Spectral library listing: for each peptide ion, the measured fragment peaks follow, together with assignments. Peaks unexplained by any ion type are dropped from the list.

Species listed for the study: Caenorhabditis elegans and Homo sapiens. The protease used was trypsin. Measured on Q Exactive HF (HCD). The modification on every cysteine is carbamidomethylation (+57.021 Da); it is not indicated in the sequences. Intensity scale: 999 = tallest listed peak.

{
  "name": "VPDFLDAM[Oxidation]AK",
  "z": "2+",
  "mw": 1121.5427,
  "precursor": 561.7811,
  "masses": [86.097, 120.081, 147.113, 129.103, 512.246, 130.087, 84.081, 862.435, 88.040, 926.426, 169.133, 551.250, 811.404, 664.335, 747.408, 218.151, 480.246, 197.128, 487.249, 436.222, 201.123, 200.140, 365.186],
  "heights": [999, 600, 458, 418, 335, 270, 270, 250, 226, 218, 198, 176, 167, 166, 148, 146, 145, 138, 131, 130, 130, 120, 113],
  "ion": ["imm(L/I)", "imm(F)", "y1", "y1-H2O", "y9 2+", "y1-NH3", "imm(K-NH3)", "y8-CH4SO", "imm(D)", "y8", "a2", "y5", "y7", "y6", "y7-CH4SO", "y2", "y9-CH4SO 2+", "b2", "y5-CH4SO", "y4", "y2-NH3", "y2-H2O", "y3"]
}
Match probability: 0.99